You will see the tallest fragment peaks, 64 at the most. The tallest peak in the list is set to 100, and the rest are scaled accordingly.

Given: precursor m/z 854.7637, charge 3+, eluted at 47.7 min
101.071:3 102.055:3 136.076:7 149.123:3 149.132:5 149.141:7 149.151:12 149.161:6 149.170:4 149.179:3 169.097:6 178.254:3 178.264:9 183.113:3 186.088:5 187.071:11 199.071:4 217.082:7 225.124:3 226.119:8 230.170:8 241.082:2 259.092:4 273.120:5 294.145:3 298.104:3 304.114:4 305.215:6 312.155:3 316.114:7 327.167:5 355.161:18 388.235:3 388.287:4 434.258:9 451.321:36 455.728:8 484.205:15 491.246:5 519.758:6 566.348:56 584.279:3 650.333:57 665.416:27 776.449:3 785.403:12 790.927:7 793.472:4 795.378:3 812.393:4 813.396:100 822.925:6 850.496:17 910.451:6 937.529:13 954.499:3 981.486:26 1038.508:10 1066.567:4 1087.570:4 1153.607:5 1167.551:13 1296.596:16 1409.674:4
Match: (+304.21)-ETDYPAGEELSESGQVDK(+304.21)
Probability correct: 0.99
Could also be: n/a
Mods: a TMTpro tag on the N-terminus and a TMTpro tag on K18; Calculated monoisotopic mass: 2561.2630 Da; Error: +2.4 ppm; Matched intensity: 82%; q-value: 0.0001; Protein match: C-Jun-amino-terminal kinase-interacting protein 4 (Spag9, Q58A65); Location: 803-820; Order taken from the database: T2-D3
Interpreted peaks:
101.071 3 imm Q
102.055 3 imm E
136.076 7 imm Y
149.123 3 ?
149.132 5 ?
149.141 7 ?
149.151 12 ?
149.161 6 ?
149.170 4 ?
149.179 3 ?
169.097 6 int PA
178.254 3 ?
178.264 9 ?
183.113 3 ?
186.088 5 int GQ
187.071 11 int GE
199.071 4 int TD-H2O
217.082 7 int TD
225.124 3 ?
226.119 8 int PAG
230.170 8 ?
241.082 2 int EE-H2O
259.092 4 int EE
273.120 5 int SGQ
294.145 3 ?
298.104 3 int GEE-H2O
304.114 4 int SES
305.215 6 intact tag
312.155 3 ?
316.114 7 int GEE
327.167 5 ?
355.161 18 int PAGE
388.235 3 y4-H2O^2
388.287 4 ?
434.258 9 b1
451.321 36 y1
455.728 8 ?
484.205 15 int PAGEE
491.246 5 ?
519.758 6 ?
566.348 56 y2
584.279 3 ?
650.333 57 b3
665.416 27 y3
776.449 3 y4-NH3
785.403 12 a4
790.927 7 ?
793.472 4 y4
795.378 3 b4-H2O
812.393 4 ?
813.396 100 b4
822.925 6 ?
850.496 17 y5
910.451 6 b5
937.529 13 y6
954.499 3 ?
981.486 26 b6
1038.508 10 b7
1066.567 4 y7
1087.570 4 ?
1153.607 5 y8
1167.551 13 b8
1296.596 16 b9
1409.674 4 b10

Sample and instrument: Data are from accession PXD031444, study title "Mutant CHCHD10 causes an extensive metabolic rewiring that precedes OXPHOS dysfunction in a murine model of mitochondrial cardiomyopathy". The biological source of the sample is Mus musculus. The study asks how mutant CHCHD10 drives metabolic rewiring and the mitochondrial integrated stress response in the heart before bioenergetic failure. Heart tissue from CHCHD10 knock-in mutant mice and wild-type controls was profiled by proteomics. The sample: material: heart. For digestion, trypsin was used. For these measurements the instrument was Orbitrap Fusion Lumos and fragmentation was done by HCD.